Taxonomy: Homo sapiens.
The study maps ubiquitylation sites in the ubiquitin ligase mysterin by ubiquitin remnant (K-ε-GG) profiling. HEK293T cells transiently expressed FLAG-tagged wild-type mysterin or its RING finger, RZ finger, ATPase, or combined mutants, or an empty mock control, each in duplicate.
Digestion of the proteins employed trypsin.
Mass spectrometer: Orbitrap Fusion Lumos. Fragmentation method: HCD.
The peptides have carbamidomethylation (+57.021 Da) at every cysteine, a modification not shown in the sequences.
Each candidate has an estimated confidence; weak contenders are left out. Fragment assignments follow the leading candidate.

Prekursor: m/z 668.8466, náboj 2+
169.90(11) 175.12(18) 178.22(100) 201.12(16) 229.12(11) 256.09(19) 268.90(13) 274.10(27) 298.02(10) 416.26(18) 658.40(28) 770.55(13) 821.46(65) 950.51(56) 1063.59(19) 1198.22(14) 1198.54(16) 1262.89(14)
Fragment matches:
y1 175.12
y3 416.26
y4 658.40
y5 821.46
y6 950.51
y7 1063.59
b3 274.10
b3-H2O 256.09
DL-CO internal 201.12
DL internal 229.12
Peptide: ASDLEYK[GG]IQR
Confidence: 99%
Mods: a diglycine remnant of ubiquitin on K7
Chemical formula: C57H93N17O20
Monoisotopic mass: 1335.6783 Da
Explained intensity: 59%
Cleavages seen: 6 of 9
Source protein: U3 small nucleolar RNA-associated protein 6 homolog (UTP6, Q9NYH9)
Protein positions: 37-46
Measured neutral mass: 1335.679 Da